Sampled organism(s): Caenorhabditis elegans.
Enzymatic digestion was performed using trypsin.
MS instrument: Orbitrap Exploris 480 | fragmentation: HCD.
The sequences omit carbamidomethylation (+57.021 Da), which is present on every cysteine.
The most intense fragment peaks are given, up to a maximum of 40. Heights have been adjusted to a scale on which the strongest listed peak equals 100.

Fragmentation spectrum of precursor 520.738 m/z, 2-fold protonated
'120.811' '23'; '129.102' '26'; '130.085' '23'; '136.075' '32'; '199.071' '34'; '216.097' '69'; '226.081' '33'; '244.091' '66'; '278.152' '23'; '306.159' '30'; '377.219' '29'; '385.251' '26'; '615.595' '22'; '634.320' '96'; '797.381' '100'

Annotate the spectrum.
y7+	797.381
y6+	634.320
a2+	216.097
b2+	244.091
b2-H2O+	226.081
imm(Y)	136.075
y3+	377.219
y1-H2O+	129.102
y2+	278.152
y1-NH3+	130.085

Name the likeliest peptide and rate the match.
1. NEYGAEVMK	0.98

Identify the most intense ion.
The signal at m/z 797.381 corresponds to y7+, namely the last 7 residues (YGAEVMK), charge 1+.